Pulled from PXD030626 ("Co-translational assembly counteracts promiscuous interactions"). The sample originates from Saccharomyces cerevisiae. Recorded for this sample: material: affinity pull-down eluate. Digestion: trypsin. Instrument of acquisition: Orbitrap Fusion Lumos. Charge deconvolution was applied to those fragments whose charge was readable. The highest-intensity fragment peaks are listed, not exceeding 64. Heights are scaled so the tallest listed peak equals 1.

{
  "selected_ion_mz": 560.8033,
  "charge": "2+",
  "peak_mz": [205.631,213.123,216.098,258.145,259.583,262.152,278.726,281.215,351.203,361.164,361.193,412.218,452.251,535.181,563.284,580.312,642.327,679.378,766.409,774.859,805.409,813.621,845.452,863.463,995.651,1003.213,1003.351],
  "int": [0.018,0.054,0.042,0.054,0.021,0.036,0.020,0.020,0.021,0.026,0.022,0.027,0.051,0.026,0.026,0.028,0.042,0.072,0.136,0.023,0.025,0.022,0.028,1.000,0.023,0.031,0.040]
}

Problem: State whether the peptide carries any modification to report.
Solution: Modifications to report: none.

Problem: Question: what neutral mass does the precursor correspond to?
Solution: From (m/z − 1.00728) × 2 we get 1119.592 Da.

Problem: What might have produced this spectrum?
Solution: SAVPSVQTFGK [confident, 99%]

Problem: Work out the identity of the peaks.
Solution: b3 = 258.145, y3 = 351.203, int(PSVQ) = 412.218, y4 = 452.251, y5-17 = 563.284, y5 = 580.312, y6 = 679.378, y7 = 766.409, y8-18 = 845.452, y8 = 863.463

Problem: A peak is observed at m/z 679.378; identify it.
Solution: Identity of m/z 679.378: y6 - the last 6 residues (VQTFGK), charge 1+.